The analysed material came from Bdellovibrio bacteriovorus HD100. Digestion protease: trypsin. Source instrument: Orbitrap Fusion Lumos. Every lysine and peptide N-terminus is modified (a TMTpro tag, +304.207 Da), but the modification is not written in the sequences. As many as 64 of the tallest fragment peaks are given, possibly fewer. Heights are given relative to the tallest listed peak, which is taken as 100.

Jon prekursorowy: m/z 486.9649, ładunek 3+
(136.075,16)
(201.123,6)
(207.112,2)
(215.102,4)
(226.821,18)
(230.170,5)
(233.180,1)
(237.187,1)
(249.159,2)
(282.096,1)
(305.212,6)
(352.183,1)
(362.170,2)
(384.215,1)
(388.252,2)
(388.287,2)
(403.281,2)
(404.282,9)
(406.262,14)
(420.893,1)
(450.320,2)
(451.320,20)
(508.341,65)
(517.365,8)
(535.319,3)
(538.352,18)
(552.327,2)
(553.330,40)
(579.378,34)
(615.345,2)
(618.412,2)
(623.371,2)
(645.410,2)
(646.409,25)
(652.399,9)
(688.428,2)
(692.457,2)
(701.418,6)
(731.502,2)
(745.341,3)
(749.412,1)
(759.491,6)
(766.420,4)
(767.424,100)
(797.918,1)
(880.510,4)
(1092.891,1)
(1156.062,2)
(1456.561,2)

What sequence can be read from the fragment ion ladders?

A precursor at m/z 486.9649 with charge 3+ means a neutral mass of 1457.873 Da.

y series read C-terminus first; origin at water plus a proton (19.018):
y1 451.320: +432.302 = K(+304.21)
y2 508.341: +57.021 = G
y3 579.378: +71.037 = A
y4 692.457: +113.079 = L/I
From the last y ion to the whole peptide (MH+): 766.42 = residues not identified by this step

We read the b series from the N-terminus, starting from a proton (1.007):
b1 406.262: +405.255 = T with the terminal +304.21
b2 553.330: +147.068 = F
b3 652.399: +99.069 = V
b4 767.424: +115.025 = D
b5 880.510: +113.086 = L/I
Difference between MH+ less water and the last b ion: 560.36 = possibly K(+304.21) + Q (order not shown)

We match the spectrum to TFVDIAGK, calculated mass 1457.874 Da. Note that the steps do not separate L from I.

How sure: 99%
Peak annotations: 451.320 [y(1)], 508.341 [y(2)], 579.378 [y(3)], 692.457 [y(4)], 406.262 [b(1)], 553.330 [b(2)], 652.399 [b(3)], 767.424 [b(4)], 880.510 [b(5)], 535.319 [b(2)-H2O], 749.412 [b(4)-H2O], 215.102 [VD internal], 362.170 [FVD internal], 305.212 [whole tag]